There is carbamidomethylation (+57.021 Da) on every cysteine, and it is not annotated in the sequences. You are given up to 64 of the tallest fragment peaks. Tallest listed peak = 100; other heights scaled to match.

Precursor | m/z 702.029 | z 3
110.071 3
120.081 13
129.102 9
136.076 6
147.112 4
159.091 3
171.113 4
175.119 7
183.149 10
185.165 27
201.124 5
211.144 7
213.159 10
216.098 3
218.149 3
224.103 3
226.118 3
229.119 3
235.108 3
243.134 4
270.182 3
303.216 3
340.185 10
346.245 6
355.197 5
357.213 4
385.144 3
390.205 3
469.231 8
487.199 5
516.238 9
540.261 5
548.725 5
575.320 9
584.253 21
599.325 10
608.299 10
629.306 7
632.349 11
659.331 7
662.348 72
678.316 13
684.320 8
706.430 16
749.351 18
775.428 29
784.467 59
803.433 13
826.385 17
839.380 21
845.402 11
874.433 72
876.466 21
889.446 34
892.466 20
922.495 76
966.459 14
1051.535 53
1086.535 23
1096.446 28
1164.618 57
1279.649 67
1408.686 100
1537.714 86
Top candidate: VIGSPLEEDLEFISNDKAK
Confidence in the match: very high
Also possible: none
PTMs: none; Intensity explained: 65%; From protein: Mitogen-activated protein kinase (PPAR00522_LOCUS16205, A0A7S0VBZ4); Position in protein: 264-282
Ions assigned: imm. F at 120.081, y1-H2O+ at 129.102, y1+ at 147.112, IG internal at 171.113, PL-CO internal at 183.149, a2+ at 185.165, y2-NH3+ at 201.124, PL internal at 211.144, b2+ at 213.159, y2+ at 218.149, DL internal at 229.119, LE internal at 243.134, b3+ at 270.182, PLE internal at 340.185, y3+ at 346.245, IGSP internal at 355.197, b4+ at 357.213, PLEE internal at 469.231, LEED internal at 487.199, y5+ at 575.320, PLEED internal at 584.253, y6+ at 662.348, y7+ at 775.428, y15++ at 874.433, y8+ at 922.495, y9+ at 1051.535, y10+ at 1164.618, y11+ at 1279.649, y12+ at 1408.686, y13+ at 1537.714

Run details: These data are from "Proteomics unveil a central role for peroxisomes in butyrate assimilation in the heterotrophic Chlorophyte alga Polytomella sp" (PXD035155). Organism(s): Polytomella sp. SAG 198.80. Recorded for this sample: strain: SAG 198.80; material: cells; medium: HBP medium with butyrate (1 gC/L); time: exponential growth phase. Protease: trypsin. Source instrument: Q Exactive HF.